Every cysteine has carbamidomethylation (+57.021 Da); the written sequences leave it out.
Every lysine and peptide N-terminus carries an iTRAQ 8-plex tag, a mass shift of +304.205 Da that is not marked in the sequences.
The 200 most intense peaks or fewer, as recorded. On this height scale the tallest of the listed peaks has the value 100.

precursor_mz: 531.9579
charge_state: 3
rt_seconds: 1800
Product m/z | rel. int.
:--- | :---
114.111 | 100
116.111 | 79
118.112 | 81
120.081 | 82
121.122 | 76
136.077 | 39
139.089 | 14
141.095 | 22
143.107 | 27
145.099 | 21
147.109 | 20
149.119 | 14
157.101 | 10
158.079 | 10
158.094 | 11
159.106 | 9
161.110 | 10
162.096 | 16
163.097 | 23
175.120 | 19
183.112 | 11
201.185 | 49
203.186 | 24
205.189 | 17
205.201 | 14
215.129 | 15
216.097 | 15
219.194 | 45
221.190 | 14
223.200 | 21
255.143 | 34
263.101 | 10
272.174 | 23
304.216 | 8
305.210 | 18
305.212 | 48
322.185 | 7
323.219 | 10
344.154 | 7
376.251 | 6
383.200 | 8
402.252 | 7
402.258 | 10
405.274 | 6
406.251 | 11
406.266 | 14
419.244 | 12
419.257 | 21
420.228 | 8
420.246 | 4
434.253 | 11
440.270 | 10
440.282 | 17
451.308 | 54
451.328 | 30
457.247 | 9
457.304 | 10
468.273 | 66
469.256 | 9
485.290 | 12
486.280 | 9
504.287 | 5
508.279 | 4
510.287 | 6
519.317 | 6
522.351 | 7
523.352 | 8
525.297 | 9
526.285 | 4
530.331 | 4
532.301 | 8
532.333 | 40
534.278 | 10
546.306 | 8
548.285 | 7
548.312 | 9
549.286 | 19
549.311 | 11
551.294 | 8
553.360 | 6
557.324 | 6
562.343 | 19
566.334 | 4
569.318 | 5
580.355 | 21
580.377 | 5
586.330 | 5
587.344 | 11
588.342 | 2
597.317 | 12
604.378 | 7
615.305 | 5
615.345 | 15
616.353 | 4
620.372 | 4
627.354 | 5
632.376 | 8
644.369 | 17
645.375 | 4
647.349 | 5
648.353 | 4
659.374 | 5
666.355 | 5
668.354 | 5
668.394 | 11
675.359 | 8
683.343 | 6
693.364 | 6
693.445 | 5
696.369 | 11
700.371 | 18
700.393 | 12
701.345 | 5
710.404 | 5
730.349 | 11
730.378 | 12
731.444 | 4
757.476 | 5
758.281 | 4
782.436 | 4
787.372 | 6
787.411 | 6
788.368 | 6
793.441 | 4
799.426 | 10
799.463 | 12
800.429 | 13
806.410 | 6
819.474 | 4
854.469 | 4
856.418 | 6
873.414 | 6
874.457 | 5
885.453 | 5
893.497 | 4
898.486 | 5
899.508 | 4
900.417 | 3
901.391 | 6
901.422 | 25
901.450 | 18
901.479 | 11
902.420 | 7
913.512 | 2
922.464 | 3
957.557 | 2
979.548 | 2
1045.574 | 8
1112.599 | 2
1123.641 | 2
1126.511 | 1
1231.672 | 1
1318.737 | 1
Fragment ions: 451.308 is y1 +K, 580.355 is y2 +E, 693.445 is y3 +L, 979.548 is y6 +DGN, 468.273 is b1 +Y, 615.345 is b2 +F, 730.378 is b3 +D, 787.372 is b4 +G, 901.422 is b5 +N, 562.343 is y2-H2O, 1126.511 is b7-NH3, 440.282 is a1, 587.344 is a2, 526.285 is p-NH3 3+, 136.077 is immonium Y, 305.210 is intact tag, 114.111 is tag reporter, 116.111 is tag reporter, 118.112 is tag reporter, 121.122 is tag reporter, 588.342 is a2 isotope, 616.353 is b2 isotope, 902.420 is b5 isotope
Proposed sequence: YFDGNLEK
Match confidence: probable
Could also be: none in contention
Modified residues: only the fixed ones | Formula: C59[13C]14H112N16[15N]2O21 | Backbone bonds with an ion: 7 of 7 | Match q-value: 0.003 | Source protein: RBR-type E3 ubiquitin transferase (ARIH1, A0ABI7Z1J1) | Protein positions: 147-154 | Species: Felis catus | Neutral mass: 1592.852 Da

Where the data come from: The origin of the sample is Felis catus. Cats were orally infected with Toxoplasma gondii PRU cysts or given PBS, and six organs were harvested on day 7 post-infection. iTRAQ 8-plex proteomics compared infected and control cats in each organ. Sample conditions: time: 7 days post-infection. Digest: trypsin. Measurements were performed with TripleTOF 5600 as the instrument.